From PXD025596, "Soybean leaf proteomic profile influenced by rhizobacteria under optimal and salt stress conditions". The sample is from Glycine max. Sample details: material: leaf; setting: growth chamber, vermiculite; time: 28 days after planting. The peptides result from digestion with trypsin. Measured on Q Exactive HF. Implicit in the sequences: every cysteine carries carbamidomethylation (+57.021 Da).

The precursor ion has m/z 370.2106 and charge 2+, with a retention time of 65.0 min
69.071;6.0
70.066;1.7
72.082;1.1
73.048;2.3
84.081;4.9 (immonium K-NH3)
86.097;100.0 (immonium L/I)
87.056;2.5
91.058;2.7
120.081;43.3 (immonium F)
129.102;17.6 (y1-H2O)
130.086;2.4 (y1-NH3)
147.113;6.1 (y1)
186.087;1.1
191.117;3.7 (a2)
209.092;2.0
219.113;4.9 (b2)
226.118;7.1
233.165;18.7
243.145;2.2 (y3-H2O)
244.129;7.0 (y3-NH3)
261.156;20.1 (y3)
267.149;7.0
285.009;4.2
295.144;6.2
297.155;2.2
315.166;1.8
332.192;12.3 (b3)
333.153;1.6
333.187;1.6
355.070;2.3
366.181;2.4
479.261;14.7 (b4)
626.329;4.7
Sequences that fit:
* FALFGGK (prob. 50%)
* another sequence or form (prob. 50%)
Neutral mass: 738.407 Da